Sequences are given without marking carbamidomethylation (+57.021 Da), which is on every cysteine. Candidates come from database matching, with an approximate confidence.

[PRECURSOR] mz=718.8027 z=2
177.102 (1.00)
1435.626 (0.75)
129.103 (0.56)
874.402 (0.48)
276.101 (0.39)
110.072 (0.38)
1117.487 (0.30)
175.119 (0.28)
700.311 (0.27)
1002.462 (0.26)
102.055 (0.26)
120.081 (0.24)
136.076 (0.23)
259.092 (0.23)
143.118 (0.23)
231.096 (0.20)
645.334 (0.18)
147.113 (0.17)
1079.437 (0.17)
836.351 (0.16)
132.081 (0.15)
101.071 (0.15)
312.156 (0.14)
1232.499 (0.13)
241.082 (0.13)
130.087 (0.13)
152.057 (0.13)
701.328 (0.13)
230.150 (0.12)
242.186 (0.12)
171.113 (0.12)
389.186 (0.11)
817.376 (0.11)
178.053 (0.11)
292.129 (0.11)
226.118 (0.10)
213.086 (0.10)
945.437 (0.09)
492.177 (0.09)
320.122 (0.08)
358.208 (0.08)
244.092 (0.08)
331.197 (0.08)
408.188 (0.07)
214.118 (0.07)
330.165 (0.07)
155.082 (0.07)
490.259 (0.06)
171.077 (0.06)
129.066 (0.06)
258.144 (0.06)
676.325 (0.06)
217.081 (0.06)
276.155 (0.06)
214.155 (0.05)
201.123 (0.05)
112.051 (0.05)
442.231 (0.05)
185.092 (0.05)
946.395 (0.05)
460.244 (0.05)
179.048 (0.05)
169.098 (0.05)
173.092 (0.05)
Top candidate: EEVNECGESLDR - confident, 99%
PTMs: only the fixed ones | Elemental formula: C55H89N17O26S | Theoretical neutral mass: 1435.5885 Da | Error: +1.6 ppm | Explained intensity: 15% | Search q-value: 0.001 | Species: Mus musculus | Observed mass: 1435.591 Da | Stretches of unproven order: N4-E5, G7-E8, S9-D11
Assigned peaks:
  102.055 a1+
  175.119 y1+
  231.096 a2+
  241.082 b2-H2O+
  259.092 b2+
  330.165 a3+
  490.259 y4+
  676.325 y6+
  836.351 y7+
  1079.437 y9+

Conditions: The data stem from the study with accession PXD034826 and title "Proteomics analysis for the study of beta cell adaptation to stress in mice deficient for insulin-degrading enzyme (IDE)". The material is from Mus musculus. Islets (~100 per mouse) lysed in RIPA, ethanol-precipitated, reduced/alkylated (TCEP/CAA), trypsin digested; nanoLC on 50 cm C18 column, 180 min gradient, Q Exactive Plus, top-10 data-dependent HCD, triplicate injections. Conditions of this sample: strain: NOD; material: pancreatic islets. Enzymatic digestion was performed using trypsin. These are deconvoluted peaks, so an ion of higher charge, the precursor included, can appear at its 1+ m/z.